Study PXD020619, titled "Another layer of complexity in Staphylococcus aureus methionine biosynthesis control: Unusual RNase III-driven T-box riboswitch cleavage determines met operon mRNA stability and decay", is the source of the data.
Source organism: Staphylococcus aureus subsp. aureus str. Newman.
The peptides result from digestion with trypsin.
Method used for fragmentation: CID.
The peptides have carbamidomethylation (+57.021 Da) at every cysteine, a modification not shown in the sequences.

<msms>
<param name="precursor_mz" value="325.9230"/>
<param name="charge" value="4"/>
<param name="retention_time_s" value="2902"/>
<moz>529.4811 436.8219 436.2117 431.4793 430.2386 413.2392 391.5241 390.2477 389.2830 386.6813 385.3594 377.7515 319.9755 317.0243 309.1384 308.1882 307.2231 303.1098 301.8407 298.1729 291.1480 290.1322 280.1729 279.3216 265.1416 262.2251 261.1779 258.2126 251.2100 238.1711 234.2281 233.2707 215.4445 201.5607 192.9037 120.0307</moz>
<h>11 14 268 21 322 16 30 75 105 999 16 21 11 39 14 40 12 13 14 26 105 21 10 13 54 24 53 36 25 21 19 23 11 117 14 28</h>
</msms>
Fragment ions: 386.6813 is y6++; 436.2117 is y7++ +V; 291.1480 is y7+++; 391.5241 is y10+++ +GPF; 430.2386 is b4
Candidate: KGPFVDEHLMK
P(correct): 70%
Other contenders: none